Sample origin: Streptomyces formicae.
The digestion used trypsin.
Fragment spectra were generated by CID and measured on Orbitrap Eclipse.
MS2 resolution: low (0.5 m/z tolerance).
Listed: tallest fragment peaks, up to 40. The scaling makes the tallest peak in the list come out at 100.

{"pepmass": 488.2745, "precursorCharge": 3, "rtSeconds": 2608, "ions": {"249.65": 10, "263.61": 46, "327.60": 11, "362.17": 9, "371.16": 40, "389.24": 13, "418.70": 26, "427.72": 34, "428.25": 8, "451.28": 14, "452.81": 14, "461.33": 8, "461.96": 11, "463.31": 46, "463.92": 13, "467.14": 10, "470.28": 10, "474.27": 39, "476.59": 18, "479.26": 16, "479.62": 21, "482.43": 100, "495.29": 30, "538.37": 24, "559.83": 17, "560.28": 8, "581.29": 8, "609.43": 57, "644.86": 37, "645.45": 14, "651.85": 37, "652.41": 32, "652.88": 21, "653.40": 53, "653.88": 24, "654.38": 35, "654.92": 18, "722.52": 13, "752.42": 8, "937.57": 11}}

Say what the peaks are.
474.27 [y4], 752.42 [y6], 461.33 [b1], 495.29 [b5++], 559.83 [b6++], 609.43 [b7++], 644.86 [b8++], 581.29 [b2-NH3], 482.43 [precursor-H2O+++]

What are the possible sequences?
(tmtpro)-RHLYDEVAR, high

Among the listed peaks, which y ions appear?
y4 and y6.

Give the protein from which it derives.
Shikimate kinase (aroK, A0A291Q472), residues 137 to 145.

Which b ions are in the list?
b1, b5, b6, b7 and b8.

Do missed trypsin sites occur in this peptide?
1 missed, following R1.